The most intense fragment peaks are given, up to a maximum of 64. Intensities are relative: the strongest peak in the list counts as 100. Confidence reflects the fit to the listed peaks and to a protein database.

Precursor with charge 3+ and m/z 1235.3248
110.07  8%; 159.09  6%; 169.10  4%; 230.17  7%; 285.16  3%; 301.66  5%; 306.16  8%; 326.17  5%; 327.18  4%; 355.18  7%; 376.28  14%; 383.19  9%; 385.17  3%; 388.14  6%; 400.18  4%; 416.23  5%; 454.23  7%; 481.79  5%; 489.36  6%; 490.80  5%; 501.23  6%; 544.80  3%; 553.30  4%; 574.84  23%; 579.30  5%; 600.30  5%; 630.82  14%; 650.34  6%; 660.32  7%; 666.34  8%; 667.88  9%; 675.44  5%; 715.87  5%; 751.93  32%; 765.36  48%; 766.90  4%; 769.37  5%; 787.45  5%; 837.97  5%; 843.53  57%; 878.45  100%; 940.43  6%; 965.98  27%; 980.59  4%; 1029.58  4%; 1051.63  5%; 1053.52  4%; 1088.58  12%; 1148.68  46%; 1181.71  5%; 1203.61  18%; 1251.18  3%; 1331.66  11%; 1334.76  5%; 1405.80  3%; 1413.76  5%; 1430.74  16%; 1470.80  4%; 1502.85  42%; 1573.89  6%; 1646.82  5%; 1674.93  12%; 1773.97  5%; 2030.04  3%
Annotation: {"376.28": "y_1", "489.36": "y_2", "675.44": "y_3", "843.53": "y_5", "980.59": "y_6", "490.80": "y_6 2+", "1051.63": "y_7", "1148.68": "y_8", "574.84": "y_8 2+", "1334.76": "y_9", "667.88": "y_9 2+", "1405.80": "y_10", "1502.85": "y_11", "751.93": "y_11 2+", "1573.89": "y_12", "787.45": "y_12 2+", "1674.93": "y_13", "837.97": "y_13 2+", "1029.58": "y_17 2+", "1251.18": "y_22 2+", "1413.76": "y_25 2+", "416.23": "b_2", "579.30": "b_3", "650.34": "b_4", "765.36": "b_5", "878.45": "b_6", "1088.58": "b_8", "1203.61": "b_9", "1331.66": "b_11", "1430.74": "b_12", "1646.82": "b_14", "2030.04": "b_18", "169.10": "internal-AP", "285.16": "internal-GNL", "306.16": "internal-PAH", "326.17": "internal-DIP", "355.18": "internal-PAW", "383.19": "internal-PIDG", "388.14": "internal-TDGN", "400.18": "internal-DGNL", "454.23": "internal-PIDGA", "553.30": "internal-PIDGAV", "660.32": "internal-PAWPAH", "110.07": "H immonium", "159.09": "W immonium", "230.17": "whole tag"}
ID: [TMT6plex]-GEYADIPIDGAVTDGNLVTAPAWPAHPAWLK[TMT6plex]
Estimated confidence: 0.99
Not ruled out: nothing close
Theoretical neutral mass: 3702.9452 Da | Mass error: +2.0 ppm | Intensity explained: 84% | Bonds covered: 22 of 30 | Order not shown by the fragments: G1-E2, P7-I8, G10-A11, T13-D14, G15-V18, P27-A28

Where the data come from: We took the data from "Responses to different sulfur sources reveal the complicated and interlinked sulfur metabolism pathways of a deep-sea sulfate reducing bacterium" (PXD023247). The sample is from Oceanidesulfovibrio marinus. Experimental condition: run type: fraction series; strain: CS1; material: cells. Peptides were produced with trypsin as the protease. How were the spectra acquired? On Q Exactive Plus, using HCD.